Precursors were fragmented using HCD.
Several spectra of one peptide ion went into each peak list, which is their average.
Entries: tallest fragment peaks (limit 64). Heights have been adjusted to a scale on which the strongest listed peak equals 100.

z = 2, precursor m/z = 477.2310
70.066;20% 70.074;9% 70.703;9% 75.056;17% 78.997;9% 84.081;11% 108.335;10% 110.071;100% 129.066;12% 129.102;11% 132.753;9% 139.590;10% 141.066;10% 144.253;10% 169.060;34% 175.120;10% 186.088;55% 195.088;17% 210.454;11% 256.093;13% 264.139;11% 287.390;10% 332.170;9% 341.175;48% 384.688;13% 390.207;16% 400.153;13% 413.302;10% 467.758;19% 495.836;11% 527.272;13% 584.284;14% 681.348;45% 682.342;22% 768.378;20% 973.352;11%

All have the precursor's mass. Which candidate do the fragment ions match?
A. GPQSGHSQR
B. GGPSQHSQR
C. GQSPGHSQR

C - GQSPGHSQR. b and y ions matched to peaks: 5 for A, 4 for B and 10 for C.

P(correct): 99%
Identified fragments: {"immonium H": 110.071, "b2": 186.088, "y6++": 341.175, "y6": 681.348, "b2-NH3": 169.060, "y6 isotope": 682.342, "immonium P": 70.066, "y7": 768.378, "int(GH)": 195.088, "y3": 390.207, "y5": 584.284, "y4": 527.272, "y7++": 384.688, "b3-NH3": 256.093, "y4++": 264.139, "y1": 175.120, "y6-H2O++": 332.170}